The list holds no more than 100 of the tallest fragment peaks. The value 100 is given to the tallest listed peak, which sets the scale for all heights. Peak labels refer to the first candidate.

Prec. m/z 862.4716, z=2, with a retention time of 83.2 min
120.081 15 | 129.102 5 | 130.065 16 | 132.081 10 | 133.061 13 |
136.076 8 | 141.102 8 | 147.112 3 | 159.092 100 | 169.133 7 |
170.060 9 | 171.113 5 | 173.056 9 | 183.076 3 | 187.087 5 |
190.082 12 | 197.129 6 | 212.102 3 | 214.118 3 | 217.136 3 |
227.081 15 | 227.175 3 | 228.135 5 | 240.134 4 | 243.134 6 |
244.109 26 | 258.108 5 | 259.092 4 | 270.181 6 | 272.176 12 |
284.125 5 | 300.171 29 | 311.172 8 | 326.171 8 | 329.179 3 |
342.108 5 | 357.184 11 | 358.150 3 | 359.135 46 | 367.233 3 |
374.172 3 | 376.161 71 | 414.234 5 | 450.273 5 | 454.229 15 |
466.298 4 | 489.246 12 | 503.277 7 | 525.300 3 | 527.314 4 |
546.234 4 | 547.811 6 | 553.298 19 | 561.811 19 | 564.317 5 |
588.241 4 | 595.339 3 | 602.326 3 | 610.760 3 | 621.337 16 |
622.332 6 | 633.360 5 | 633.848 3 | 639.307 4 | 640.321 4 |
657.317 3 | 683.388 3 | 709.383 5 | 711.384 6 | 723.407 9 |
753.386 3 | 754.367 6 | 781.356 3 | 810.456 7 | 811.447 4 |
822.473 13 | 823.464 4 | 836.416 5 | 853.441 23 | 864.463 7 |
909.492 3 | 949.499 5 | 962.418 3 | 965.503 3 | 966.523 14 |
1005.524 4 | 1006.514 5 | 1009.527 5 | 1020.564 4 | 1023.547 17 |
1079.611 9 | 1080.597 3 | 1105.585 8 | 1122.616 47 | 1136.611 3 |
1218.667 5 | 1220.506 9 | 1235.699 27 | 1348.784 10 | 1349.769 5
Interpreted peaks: imm W = 159.092; y3 = 376.161; b11 = 1122.616; y3-NH3 = 359.135; int(IW) = 300.171; b12 = 1235.699; int(WG) = 244.109; int(PVEQV) = 553.298; b10 = 1023.547; int(PVEQ) = 454.229; y1 = 133.061; b8 = 822.473; int(IW-CO) = 272.176; y4 = 489.246; y2 = 190.082; b13 = 1348.784; b7 = 723.407; y2-NH3 = 173.056; b11-NH3 = 1105.585; int(PVE) = 326.171; int(VP-CO) = 169.133; b3 = 270.181; int(VP) = 197.129; b2 = 171.113; int(EQ) = 258.108; int(QV) = 228.135; b10-NH3 = 1006.514; b12-NH3 = 1218.667; int(SNVI) = 414.234; b5 = 466.298; int(NV) = 214.118; b6 = 595.339; b4 = 367.233; int(II) = 227.175; y3-H2O = 358.150; y5 = 602.326
Peptide: IGVPVEQVSNVIIWGN (confidence 99%)
Modified residues: none
Elemental formula: C79H126N20O23
Monoisotopic mass: 1722.9305 Da
Precursor mass error: -1.1 ppm
Matched intensity: 59%
Bond coverage: 13 of 15
Protein match: Malate dehydrogenase (PSYICH_LOCUS7078, A0A9P0GDA6)
Location: 171-186
Neutral mass: 1722.929 Da
Order not shown by the fragments: I1-G2, S9-N10

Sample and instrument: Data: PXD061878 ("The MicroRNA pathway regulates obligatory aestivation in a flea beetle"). The sample analysed here came from Psylliodes chrysocephalus. The enzyme used for digestion was trypsin. Fragment spectra were generated by HCD and measured on Q Exactive.